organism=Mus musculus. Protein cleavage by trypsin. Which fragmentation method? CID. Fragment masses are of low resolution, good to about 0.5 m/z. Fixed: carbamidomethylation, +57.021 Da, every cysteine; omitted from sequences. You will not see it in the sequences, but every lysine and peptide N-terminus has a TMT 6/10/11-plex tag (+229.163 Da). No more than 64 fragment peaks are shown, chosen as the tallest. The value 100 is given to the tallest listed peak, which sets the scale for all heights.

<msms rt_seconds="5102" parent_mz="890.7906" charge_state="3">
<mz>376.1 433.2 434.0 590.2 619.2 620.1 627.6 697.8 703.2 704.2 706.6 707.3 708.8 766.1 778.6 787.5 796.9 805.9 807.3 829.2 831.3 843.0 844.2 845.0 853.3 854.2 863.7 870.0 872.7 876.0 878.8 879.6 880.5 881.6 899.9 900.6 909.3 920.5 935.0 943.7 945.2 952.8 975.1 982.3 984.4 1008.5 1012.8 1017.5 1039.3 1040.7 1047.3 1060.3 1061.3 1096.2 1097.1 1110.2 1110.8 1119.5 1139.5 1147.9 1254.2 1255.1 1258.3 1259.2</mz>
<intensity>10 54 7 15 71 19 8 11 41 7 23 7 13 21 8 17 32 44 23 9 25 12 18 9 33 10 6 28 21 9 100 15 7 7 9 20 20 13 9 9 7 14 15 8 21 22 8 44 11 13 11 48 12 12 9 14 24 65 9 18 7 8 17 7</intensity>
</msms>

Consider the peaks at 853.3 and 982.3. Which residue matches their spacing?
The interval measures 129.0 and matches glutamate (E), residue mass 129.0.

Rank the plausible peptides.
NFVIQGGDPTGTGTGGESFWGK (0.99)

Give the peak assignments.
y1+ 376.1 | y2+ 433.2 | y2+ M+1 434.0 | b3+ 590.2 | y3+ 619.2 | y3+ M+1 620.1 | b4+ 703.2 | b4+ M+1 704.2 | y12++ 706.6 | b12++ 708.8 | y4+ 766.1 | b14-H2O++ 778.6 | y14-H2O++ 796.9 | y14++ 805.9 | b15-H2O++ 807.3 | b5+ 831.3 | y5+ 853.3 | y5+ M+1 854.2 | y15++ 863.7 | b17++ 909.3 | y17++ 920.5 | b7+ 945.2 | b18++ 952.8 | y6+ 982.3 | y18++ 984.4 | b19-H2O++ 1017.5 | y7+ 1039.3 | y19++ 1040.7 | b8+ 1060.3 | b8+ M+1 1061.3 | y8+ 1096.2 | y8+ M+1 1097.1 | b20++ 1119.5 | b21++ 1147.9 | y10+ 1254.2